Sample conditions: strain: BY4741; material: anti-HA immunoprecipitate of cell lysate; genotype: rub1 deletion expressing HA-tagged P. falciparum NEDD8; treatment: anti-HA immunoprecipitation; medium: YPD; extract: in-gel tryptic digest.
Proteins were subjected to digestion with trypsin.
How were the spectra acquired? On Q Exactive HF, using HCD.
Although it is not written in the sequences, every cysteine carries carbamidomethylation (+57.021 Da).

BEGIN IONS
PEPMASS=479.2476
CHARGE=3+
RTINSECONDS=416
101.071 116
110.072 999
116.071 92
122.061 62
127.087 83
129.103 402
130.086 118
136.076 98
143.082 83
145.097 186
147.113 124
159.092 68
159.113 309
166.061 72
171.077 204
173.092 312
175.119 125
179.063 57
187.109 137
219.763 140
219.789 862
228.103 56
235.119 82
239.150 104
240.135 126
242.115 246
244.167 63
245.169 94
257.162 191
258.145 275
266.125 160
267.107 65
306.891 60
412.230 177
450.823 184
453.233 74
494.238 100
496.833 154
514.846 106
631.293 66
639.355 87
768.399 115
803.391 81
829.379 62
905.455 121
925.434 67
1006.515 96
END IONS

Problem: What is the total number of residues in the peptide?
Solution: Residue count: 13.

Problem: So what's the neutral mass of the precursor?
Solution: By the relation M = (m/z − 1.00728) × 3, M is 1434.721 Da.

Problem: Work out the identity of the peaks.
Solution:
147.113  y1 +K
412.230  y3 +HQ
639.355  y5 +NI
768.399  y6 +E
905.455  y7 +H
453.233  y7++
1006.515  y8 +T
187.109  b2 +VS
129.103  y1-H2O
130.086  y1-NH3
257.162  y2-H2O
258.145  y2-NH3
159.113  a2
494.238  int HENI
101.071  imm. Q
110.072  imm. H

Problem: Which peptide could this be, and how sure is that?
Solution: VSTAATHENIHQK (high, 99%)